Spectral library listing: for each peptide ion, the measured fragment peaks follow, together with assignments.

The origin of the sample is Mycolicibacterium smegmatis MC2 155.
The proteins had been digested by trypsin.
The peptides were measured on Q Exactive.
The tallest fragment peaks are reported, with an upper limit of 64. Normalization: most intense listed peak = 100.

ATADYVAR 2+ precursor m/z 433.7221
1. mz[70.066]=54
2. mz[72.081]=58 <immonium V>
3. mz[73.029]=27
4. mz[74.061]=49 <immonium T>
5. mz[80.055]=12
6. mz[83.061]=21
7. mz[84.045]=14
8. mz[84.081]=16
9. mz[86.097]=69
10. mz[87.044]=20
11. mz[89.060]=64
12. mz[98.984]=11
13. mz[100.076]=54
14. mz[101.071]=19
15. mz[102.068]=8
16. mz[103.086]=6
17. mz[106.065]=11
18. mz[110.060]=24
19. mz[112.087]=12 <immonium R-NH3>
20. mz[115.087]=6
21. mz[116.071]=11
22. mz[116.095]=6
23. mz[120.081]=24
24. mz[124.081]=8
25. mz[127.087]=43
26. mz[129.102]=36
27. mz[129.112]=6 <immonium R>
28. mz[130.086]=9
29. mz[130.159]=21
30. mz[133.086]=31
31. mz[136.075]=86 <immonium Y>
32. mz[139.074]=7
33. mz[140.143]=9
34. mz[141.065]=9
35. mz[145.097]=100 <a2+>
36. mz[147.112]=9
37. mz[155.081]=54 <b2-H2O+>
38. mz[157.133]=6
39. mz[158.092]=21 <y1-NH3+>
40. mz[159.076]=7
41. mz[160.042]=10
42. mz[167.069]=8
43. mz[173.092]=51 <b2+>
44. mz[175.118]=76 <y1+>
45. mz[183.077]=7
46. mz[226.118]=12 <b3-H2O+>
47. mz[229.131]=10 <y2-NH3+>
48. mz[235.143]=8 <internal YV-CO>
49. mz[237.303]=6
50. mz[245.123]=10
51. mz[246.156]=25 <y2+>
52. mz[251.101]=7 <internal DY-CO>
53. mz[263.138]=20 <internal YV>
54. mz[279.096]=11 <internal DY>
55. mz[304.161]=6
56. mz[345.223]=19 <y3+>
57. mz[350.133]=15 <internal ADY>
58. mz[416.123]=22
59. mz[508.287]=62 <y4+>
60. mz[605.292]=6
61. mz[623.312]=34 <y5+>
62. mz[654.858]=6
63. mz[694.355]=31 <y6+>
64. mz[695.347]=14
Confidence: 99%

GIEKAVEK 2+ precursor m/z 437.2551
1. mz[70.066]=15
2. mz[71.050]=4
3. mz[72.081]=17 <immonium V>
4. mz[74.061]=5
5. mz[75.056]=5
6. mz[84.045]=8 <immonium E-H2O>
7. mz[84.081]=21 <immonium K-NH3>
8. mz[86.097]=31 <immonium L/I>
9. mz[87.045]=2
10. mz[87.056]=2
11. mz[92.017]=6
12. mz[98.984]=3
13. mz[101.006]=3
14. mz[101.071]=5
15. mz[102.055]=7 <immonium E>
16. mz[103.021]=2
17. mz[110.071]=23
18. mz[115.087]=3
19. mz[119.016]=2
20. mz[120.081]=3
21. mz[123.988]=9
22. mz[129.102]=23 <y1-H2O+>
23. mz[130.086]=10 <y1-NH3+>
24. mz[132.977]=4
25. mz[134.993]=3
26. mz[136.075]=3
27. mz[140.143]=2
28. mz[143.081]=2
29. mz[143.118]=45 <a2+>
30. mz[147.112]=11 <y1+>
31. mz[155.093]=5
32. mz[160.042]=3
33. mz[166.983]=2
34. mz[171.112]=10 <b2+>
35. mz[173.128]=2
36. mz[175.118]=7
37. mz[186.087]=3
38. mz[187.144]=3
39. mz[192.014]=13
40. mz[192.999]=9
41. mz[203.102]=11
42. mz[207.112]=2
43. mz[210.025]=100
44. mz[211.009]=5
45. mz[221.128]=5
46. mz[226.020]=29
47. mz[240.133]=7
48. mz[248.113]=2
49. mz[249.098]=6
50. mz[258.145]=7 <y2-H2O+>
51. mz[266.124]=14
52. mz[276.155]=3 <y2+>
53. mz[288.109]=3
54. mz[305.135]=7
55. mz[323.146]=12
56. mz[329.181]=2 <internal EKA>
57. mz[375.223]=2 <y3+>
58. mz[408.235]=5
59. mz[446.261]=4 <y4+>
60. mz[482.079]=2
61. mz[482.164]=2
62. mz[500.255]=3
63. mz[574.345]=2
64. mz[703.400]=4 <y6+>
Confidence: 99%